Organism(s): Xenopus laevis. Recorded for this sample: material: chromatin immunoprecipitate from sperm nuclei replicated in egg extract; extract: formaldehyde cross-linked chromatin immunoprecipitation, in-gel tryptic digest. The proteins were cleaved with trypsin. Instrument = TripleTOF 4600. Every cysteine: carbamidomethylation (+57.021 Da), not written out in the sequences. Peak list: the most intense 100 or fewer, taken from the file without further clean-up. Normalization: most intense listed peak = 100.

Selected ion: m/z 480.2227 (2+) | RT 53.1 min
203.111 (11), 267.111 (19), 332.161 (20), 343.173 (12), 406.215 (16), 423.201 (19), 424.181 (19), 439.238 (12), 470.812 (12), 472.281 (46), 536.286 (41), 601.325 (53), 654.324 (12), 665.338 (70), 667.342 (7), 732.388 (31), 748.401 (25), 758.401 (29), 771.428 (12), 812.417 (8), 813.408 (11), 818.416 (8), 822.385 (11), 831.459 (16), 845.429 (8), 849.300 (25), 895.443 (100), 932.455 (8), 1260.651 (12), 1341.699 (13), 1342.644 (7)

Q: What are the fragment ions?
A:
| m/z | ion |
|---|---|
| 423.201 | y3 +M[Oxidation]TR |
| 536.286 | y4 +I |
| 665.338 | y5 +E |
| 748.401 | y6-CH4SO |

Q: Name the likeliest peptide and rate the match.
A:
  M[Oxidation]FEIM[Oxidation]TR	0.99

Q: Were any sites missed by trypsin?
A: None were missed.

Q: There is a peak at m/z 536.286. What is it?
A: The peak at m/z 536.286 comes from y4, that is, the last 4 residues (IMTR), charge 1+.

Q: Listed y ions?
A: y3, y4 and y5.